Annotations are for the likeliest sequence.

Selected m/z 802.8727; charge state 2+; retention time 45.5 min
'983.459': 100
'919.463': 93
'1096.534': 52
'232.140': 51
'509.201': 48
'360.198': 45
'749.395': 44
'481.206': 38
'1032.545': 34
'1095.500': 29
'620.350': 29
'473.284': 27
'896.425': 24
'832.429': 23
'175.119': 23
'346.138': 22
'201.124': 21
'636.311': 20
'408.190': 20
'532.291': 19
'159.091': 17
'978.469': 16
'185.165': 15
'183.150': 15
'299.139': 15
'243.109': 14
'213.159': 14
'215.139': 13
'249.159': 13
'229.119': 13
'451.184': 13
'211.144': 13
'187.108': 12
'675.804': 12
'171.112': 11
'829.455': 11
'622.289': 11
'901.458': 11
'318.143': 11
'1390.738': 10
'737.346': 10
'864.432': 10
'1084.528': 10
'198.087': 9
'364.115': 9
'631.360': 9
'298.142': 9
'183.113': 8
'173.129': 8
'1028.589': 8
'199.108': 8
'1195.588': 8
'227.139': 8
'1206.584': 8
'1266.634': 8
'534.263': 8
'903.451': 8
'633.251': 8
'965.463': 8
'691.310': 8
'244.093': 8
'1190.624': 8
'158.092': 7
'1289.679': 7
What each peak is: 158.092 y(1)-NH3, 173.129 int LS-CO, 175.119 y(1), 183.113 int LS-H2O, 201.124 int LS, 232.140 y(2), 318.143 a(3), 346.138 b(3), 360.198 y(3), 364.115 int SM[+15.9949]E, 473.284 y(4), 481.206 a(4), 509.201 b(4), 620.350 y(5), 622.289 b(5), 691.310 b(6)-H2O, 749.395 y(6), 832.429 y(7)-CH4SO, 896.425 y(7), 919.463 y(8)-CH4SO, 983.459 y(8), 1032.545 y(9)-CH4SO, 1096.534 y(9)
Likeliest peptide: [-17.0265]-QAYYLSM[+15.9949]EFLQGR
Est. probability: 0.99
Chemical formula: C73H105N17O22S
Calculated monoisotopic mass: 1603.7341 Da
Precursor error: -2.0 ppm
Explained intensity: 60%
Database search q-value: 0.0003
Neutral mass: 1603.731 Da

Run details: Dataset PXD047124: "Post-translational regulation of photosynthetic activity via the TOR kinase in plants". The biological material was derived from Nicotiana benthamiana. Protease: trypsin. Fragmentation by HCD; spectra measured on Q Exactive.